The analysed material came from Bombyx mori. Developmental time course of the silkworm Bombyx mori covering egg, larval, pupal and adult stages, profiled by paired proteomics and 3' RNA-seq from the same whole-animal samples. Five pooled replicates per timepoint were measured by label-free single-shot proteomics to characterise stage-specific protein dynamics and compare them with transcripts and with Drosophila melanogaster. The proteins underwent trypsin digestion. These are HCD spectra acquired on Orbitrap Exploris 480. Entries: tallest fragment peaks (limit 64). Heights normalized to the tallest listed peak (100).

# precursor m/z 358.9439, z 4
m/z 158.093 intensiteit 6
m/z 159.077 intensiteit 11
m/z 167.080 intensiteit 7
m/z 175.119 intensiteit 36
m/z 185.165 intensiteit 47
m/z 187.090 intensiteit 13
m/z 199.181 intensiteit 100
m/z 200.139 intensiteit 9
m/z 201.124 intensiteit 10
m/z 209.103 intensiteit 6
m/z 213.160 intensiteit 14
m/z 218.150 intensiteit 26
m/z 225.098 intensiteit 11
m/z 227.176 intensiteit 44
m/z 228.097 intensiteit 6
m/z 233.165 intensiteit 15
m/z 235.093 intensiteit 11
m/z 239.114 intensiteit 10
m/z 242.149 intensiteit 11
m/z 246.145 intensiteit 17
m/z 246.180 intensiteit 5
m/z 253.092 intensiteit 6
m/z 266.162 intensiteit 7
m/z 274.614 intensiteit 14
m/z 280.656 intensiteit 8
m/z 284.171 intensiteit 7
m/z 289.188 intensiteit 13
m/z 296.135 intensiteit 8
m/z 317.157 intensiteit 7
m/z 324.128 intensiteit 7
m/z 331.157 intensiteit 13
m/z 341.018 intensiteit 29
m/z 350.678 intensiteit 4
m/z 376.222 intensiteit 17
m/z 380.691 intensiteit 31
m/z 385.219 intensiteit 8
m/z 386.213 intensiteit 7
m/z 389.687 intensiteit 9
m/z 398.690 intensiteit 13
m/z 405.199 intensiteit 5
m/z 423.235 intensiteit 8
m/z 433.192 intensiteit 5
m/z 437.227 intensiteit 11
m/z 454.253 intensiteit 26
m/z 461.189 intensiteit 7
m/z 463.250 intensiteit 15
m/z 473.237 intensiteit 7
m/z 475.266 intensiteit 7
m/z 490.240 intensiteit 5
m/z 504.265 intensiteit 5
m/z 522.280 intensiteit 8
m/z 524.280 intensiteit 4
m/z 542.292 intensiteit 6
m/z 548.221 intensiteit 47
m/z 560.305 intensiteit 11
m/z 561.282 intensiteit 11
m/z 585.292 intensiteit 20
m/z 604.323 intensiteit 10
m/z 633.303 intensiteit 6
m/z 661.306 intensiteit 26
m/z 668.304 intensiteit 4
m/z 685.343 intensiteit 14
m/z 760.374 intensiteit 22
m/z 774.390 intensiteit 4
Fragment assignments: 185.165 = a2, 380.691 = b7^2, 218.150 = y2, 760.374 = b7, 376.222 = y4, 463.250 = y5, 213.160 = b2, 289.188 = y3, 560.305 = y6, 201.124 = y2-17, 200.139 = y2-18, 280.656 = y6^2, 296.135 = internal-SHA, 461.189 = internal-HAHD, 324.128 = internal-AHD, 542.292 = y6-18, 433.192 = internal-SHAH
Matches:
1. VISHAHDLPSSAAK: near certain, 99%
Intensity explained: 28%
Cleavages seen: 7 of 13
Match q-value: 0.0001
Stretches of unproven order: V1-I2, S3-D7, A13-K14